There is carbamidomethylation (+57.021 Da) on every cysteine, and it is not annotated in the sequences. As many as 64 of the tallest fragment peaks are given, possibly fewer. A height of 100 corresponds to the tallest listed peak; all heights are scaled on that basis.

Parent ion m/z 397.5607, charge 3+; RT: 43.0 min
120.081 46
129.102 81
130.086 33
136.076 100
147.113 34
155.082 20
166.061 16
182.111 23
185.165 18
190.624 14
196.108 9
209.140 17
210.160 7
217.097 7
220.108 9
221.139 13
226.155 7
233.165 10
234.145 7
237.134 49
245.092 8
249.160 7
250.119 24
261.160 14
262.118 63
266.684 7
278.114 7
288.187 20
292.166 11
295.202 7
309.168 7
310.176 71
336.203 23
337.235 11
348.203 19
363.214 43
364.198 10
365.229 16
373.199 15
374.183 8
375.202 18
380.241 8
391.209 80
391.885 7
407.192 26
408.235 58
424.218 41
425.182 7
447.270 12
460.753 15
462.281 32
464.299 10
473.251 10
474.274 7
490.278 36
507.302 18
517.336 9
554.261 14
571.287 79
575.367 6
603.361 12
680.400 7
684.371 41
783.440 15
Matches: {"(carb)-KVHVIFNYK": "99%"}
Mods: carbamylation on the N-terminus
Calculated monoisotopic mass: 1189.6608 Da
Bonds covered: 7 of 8
From protein: Calreticulin (CALR, P27797)
Protein positions: 143-151
Observed mass: 1189.660 Da
Order not shown by the fragments: K1-V2
Fragment annotation: imm Y at 136.076, y1-H2O at 129.102, b3-NH3 at 391.209, y4 at 571.287, y2 at 310.176, int FN at 262.118, b3 at 408.235, int VH at 237.134, imm F at 120.081, y3 at 424.218, y5 at 684.371, b4-NH3 at 490.278, y1 at 147.113, y1-NH3 at 130.086, y3-NH3 at 407.192, int NY-CO at 250.119, int VHV at 336.203, int IFN at 375.202, b4 at 507.302, int VH-CO at 209.140, y6 at 783.440, y7²⁺ at 460.753, y4-NH3 at 554.261, int IF at 261.160, b5-NH3 at 603.361, y2-H2O at 292.166, int IF-CO at 233.165, b3-NH3²⁺ at 196.108, a3 at 380.241, int FNY at 425.182, prec-NH3³⁺ at 391.885, int NY at 278.114, int VIFN at 474.274

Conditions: The sample is from Homo sapiens. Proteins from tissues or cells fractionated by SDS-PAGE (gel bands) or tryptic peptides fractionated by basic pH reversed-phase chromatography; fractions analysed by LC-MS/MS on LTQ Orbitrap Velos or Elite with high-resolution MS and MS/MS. Experimental condition: clinical group: histologically normal; time: fetal; material: ovary; extract: basic reversed-phase peptide fractionation; method: basic reversed-phase fractionation, LTQ Orbitrap Elite; fraction: 01. Digestion enzyme: trypsin. Frag. method: HCD.